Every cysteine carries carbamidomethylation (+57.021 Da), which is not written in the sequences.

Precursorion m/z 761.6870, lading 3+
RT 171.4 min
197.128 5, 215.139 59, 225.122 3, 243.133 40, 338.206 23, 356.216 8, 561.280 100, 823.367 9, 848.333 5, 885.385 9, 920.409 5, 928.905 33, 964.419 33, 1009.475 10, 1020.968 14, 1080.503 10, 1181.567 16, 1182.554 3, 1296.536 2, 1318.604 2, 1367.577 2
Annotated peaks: 561.280 (y5) | 823.367 (y7 +FD) | 1009.475 (y9 +SV) | 1080.503 (y10 +A) | 1181.567 (y11 +T) | 1318.604 (y12 +H) | 885.385 (y16(2+)) | 928.905 (y17(2+) +S) | 964.419 (y18(2+) +A) | 1020.968 (y19(2+) +L) | 243.133 (b2 +EL) | 356.216 (b3 +L) | 225.122 (b2-H2O) | 338.206 (b3-H2O) | 215.139 (a2)
Potential peptides:
1) ELLASGACYHTASVFDPMSAR	moderate
2) ELLASGSCFHTASVFDPMSAR	very low
The fragments do not clearly separate these candidates.

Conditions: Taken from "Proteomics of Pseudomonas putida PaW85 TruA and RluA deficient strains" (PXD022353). Taxonomy: Pseudomonas putida KT2440. Sample details: strain: PaW85 (KT2440 isogenic); material: whole cells; genotype: rluA deletion; medium: M9 glucose + casamino acids; time: mid-log phase. Proteolysis was carried out with trypsin. Mass spectrometer: LTQ Orbitrap XL.